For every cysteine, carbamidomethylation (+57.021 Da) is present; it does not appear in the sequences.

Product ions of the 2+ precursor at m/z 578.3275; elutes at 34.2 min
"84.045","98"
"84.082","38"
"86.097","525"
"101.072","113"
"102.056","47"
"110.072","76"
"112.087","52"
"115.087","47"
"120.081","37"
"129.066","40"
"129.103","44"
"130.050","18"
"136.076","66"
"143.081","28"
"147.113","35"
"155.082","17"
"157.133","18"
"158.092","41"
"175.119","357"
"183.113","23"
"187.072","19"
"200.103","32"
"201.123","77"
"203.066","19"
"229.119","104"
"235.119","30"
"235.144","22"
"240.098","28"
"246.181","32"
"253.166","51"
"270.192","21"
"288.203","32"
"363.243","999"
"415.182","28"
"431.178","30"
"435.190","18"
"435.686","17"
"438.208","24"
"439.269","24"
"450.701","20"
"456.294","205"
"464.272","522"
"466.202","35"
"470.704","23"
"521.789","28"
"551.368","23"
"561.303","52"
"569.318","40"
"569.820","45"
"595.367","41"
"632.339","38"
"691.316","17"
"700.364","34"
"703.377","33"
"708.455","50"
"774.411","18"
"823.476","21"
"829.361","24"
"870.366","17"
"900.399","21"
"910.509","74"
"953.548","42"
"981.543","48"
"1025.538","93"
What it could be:
1. IDSDLRPALR, probability 99%
Formula: C49H86N16O16; Monoisotopic mass: 1154.6408 Da; Precursor mass error: -0.3 ppm; Bond coverage: 6 of 9; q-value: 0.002; Source protein: Cobyrinic acid a,c-diamide synthase (Pden_1306, A1B1L7); Neutral mass: 1154.640 Da
Explained peaks:
- imm. L/I, 86.10
- imm. R-NH3, 112.09
- y1-NH3, 158.09
- y1, 175.12
- a2, 201.12
- DS internal, 203.07
- b2, 229.12
- y2-H2O, 270.19
- y2, 288.20
- y6++, 363.24
- b4, 431.18
- y4-NH3, 439.27
- y4, 456.29
- y8++, 464.27
- y9++, 521.79
- parent-H2O++, 569.32
- parent-NH3++, 569.82
- y5-NH3, 595.37
- b6, 700.36
- y6-NH3, 708.46
- y7-NH3, 823.48
- y8-NH3, 910.51
- a9, 953.55
- b9, 981.54
- y9-NH3, 1025.54
Probably co-isolated: SHTCGELTAAAAGSEIR, 3+, precursor 577.61. Ions: y5 561.30, y6 632.34, y7 703.38, y8 774.41

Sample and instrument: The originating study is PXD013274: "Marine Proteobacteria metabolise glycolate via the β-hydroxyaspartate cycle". Organism(s): Paracoccus denitrificans PD1222. Recorded for this sample: strain: PD1222; material: cells; time: mid-exponential phase; extract: SDS lysate, tryptic peptides (SP3). Peptides were produced with trypsin as the protease. Note that the instrument was Q Exactive.